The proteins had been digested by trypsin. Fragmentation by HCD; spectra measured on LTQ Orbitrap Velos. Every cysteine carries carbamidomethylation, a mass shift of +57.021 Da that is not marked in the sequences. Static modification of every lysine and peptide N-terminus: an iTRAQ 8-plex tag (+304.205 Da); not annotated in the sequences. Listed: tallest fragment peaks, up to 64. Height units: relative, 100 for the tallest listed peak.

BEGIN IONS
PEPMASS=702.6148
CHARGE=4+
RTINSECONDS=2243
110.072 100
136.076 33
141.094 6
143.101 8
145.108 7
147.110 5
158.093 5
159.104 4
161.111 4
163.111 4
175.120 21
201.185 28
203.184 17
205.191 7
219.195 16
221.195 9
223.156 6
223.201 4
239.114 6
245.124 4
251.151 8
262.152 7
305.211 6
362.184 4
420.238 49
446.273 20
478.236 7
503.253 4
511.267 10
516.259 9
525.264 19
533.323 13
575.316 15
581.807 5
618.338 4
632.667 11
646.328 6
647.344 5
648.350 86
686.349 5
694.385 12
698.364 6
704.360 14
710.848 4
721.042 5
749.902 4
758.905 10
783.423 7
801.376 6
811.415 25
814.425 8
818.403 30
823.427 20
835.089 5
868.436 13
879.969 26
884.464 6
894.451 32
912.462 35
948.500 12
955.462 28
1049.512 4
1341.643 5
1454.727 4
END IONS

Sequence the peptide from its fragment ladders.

Neutral mass 2806.430 Da (precursor m/z 702.6148, 4+).

The y series is read from the C-terminus and starts from water plus a proton (19.018):
y1 175.120: +156.102 = R
y2 262.152: +87.032 = S
y4 446.273: +184.121 = a gap, perhaps A + L/I
y5 575.316: +129.043 = E
y6 704.360: +129.044 = E
y7 818.403: +114.043 = N
y8 955.462: +137.059 = H
From: last y ion; to: whole peptide (MH+); difference: 1851.98 = residues not identified by this step

For the b series, read from the N-terminus and start from a proton (1.007):
b1 420.238: +419.231 = D with the terminal +304.21
b2 533.323: +113.085 = L/I
b3 648.350: +115.027 = D
b4 811.415: +163.065 = Y
b5 912.462: +101.047 = T
b6 1049.512: +137.050 = H

b 1049.512 plus y 955.462 differs from the neutral mass plus two protons by 803.47 = residues not identified by this step

Combined: DLDYTH[803.47]HNEE[184.121]SR. These steps give only the mass of each gap. Each L may be isoleucine.

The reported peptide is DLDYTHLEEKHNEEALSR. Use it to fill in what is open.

803.47: LEEK(+304.21), 803.470 by calculation
184.121: AL, 184.121 by calculation
The whole peptide comes to 2806.435 Da, against 2806.430 measured.

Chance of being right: 99%
Assignments: 110.072 = immonium H | 136.076 = immonium Y | 158.093 = y1-NH3 | 175.120 = y1 | 223.156 = int HL-CO | 239.114 = int TH | 245.124 = y2-NH3 | 251.151 = int HL | 262.152 = y2 | 305.211 = tag ion | 420.238 = b1 | 446.273 = y4 | 478.236 = y8^2+ | 516.259 = b6-H2O^2+ | 525.264 = b6^2+ | 533.323 = b2 | 575.316 = y5 | 581.807 = b7^2+ | 618.338 = b10^3+ | 632.667 = y13^3+ | 646.328 = b8^2+ | 648.350 = b3 | 686.349 = y6-H2O | 694.385 = y9^2+ | 698.364 = p-NH3^4+ | 704.360 = y6 | 710.848 = b9^2+ | 749.902 = y10-H2O^2+ | 758.905 = y10^2+ | 783.423 = a4 | 801.376 = y7-NH3 | 811.415 = b4 | 814.425 = y11-H2O^2+ | 818.403 = y7 | 823.427 = y11^2+ | 879.969 = y12^2+ | 884.464 = a5 | 894.451 = b5-H2O | 912.462 = b5 | 948.500 = y13^2+ | 955.462 = y8 | 1049.512 = b6